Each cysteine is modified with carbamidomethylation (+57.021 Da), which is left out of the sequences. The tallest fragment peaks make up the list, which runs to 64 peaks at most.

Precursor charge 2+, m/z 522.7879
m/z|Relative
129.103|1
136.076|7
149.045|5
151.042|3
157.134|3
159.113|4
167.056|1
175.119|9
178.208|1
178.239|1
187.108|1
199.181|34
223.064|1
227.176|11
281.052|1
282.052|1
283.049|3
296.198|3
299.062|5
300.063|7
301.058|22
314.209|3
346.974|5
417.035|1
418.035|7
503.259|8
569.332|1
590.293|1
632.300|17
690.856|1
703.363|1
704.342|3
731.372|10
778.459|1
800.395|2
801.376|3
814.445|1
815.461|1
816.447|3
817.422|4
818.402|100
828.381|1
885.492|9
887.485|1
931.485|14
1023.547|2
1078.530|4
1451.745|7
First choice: LLSVENVDR (99%)
Calculated mass: 1043.5611 Da | Matched intensity: 65% | Observed mass: 1043.561 Da
Ions assigned: 159.11 SV-CO internal | 175.12 y1+ | 187.11 SV internal | 199.18 a2+ | 227.18 b2+ | 296.20 b3-H2O+ | 314.21 b3+ | 503.26 y4+ | 632.30 y5+ | 731.37 y6+ | 800.40 y7-H2O+ | 801.38 y7-NH3+ | 818.40 y7+ | 931.49 y8+

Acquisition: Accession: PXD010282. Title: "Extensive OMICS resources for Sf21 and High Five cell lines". The study covers Spodoptera frugiperda and Trichoplusia ni. The sample: strain: High Five; material: cells; extract: tryptic peptides, high pH reversed-phase prefractionated; method: MaxQuant Andromeda peak list, HCD FTMS. Proteins were subjected to digestion with trypsin. Note that fragments of known charge are reported as if singly charged.